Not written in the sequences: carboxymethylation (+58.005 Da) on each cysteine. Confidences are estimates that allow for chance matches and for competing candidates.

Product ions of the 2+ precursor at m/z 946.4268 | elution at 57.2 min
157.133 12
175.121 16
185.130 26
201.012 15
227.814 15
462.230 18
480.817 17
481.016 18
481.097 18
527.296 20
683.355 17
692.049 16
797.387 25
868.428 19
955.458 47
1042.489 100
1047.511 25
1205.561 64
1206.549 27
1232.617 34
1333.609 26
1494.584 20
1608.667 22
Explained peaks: 157.133 a2; 175.121 y1; 185.130 b2; 462.230 y4; 797.387 y7; 868.428 y8; 955.458 y9; 1042.489 y10; 1205.561 y11; 1333.609 y12; 1608.667 y14
Possible sequences:
1. ALVNCQYSSATFSTGER	confident, 99%
PTMs: only the fixed ones; Calculated mass: 1890.8418 Da; Precursor error: -1.4 ppm; Matched intensity: 61%; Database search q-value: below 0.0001; Precursor neutral mass: 1890.839 Da

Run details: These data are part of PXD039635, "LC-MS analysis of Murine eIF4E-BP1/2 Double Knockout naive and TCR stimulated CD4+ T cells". Organism(s): Mus musculus. Recorded for this sample: material: CD4+ T cells. The proteins were cleaved with trypsin. The experiment used Orbitrap Fusion as its mass spectrometer.